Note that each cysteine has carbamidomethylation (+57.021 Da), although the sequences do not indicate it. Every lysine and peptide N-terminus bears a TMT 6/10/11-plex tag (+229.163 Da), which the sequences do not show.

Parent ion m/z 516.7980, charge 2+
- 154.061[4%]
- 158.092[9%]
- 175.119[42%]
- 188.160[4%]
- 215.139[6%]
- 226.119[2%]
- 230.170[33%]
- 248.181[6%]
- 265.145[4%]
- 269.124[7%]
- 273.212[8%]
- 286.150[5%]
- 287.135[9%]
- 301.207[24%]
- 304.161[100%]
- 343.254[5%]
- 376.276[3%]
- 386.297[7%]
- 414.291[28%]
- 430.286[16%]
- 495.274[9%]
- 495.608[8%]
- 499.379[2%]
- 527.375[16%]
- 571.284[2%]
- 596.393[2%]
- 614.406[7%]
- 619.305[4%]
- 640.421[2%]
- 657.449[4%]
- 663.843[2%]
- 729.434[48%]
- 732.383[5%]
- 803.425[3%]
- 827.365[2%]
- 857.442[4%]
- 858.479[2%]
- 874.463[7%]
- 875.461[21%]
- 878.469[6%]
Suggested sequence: ALLSDER 99%
Modifications: only the fixed ones
Calculated monoisotopic mass: 1031.5814 Da
Mass error: +0.0 ppm
Backbone bonds with an ion: 6 of 6
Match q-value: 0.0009
From protein: LLGL scribble cell polarity complex component 2 (LLGL2, Q6P1M3)
Protein positions: 979-985
Taxon: Homo sapiens
Precursor neutral mass: 1031.581 Da
Residues whose order the peaks leave open: none
Annotation: 158.092 y1-NH3, 175.119 y1, 230.170 intact tag, 273.212 a1, 286.150 y2-H2O, 287.135 y2-NH3, 301.207 b1, 304.161 y2, 386.297 a2, 414.291 b2, 499.379 a3, 527.375 b3, 596.393 b4-H2O, 614.406 b4, 619.305 y5, 729.434 b5, 732.383 y6, 858.479 b6

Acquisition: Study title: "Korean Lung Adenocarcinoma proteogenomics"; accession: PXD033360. The sample was sourced from Homo sapiens. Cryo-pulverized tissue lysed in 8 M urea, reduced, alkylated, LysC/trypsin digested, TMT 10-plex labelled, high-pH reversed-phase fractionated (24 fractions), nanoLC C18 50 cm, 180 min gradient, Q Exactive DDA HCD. Conditions of this sample: material: lung tissue; clinical group: never-smoker lung adenocarcinoma without EGFR or ALK alteration; extract: tryptic peptides, high-pH reversed-phase fraction, global proteome; fraction: 14. Peptides were produced with trypsin as the protease. For these measurements the instrument was Q Exactive and fragmentation was done by HCD.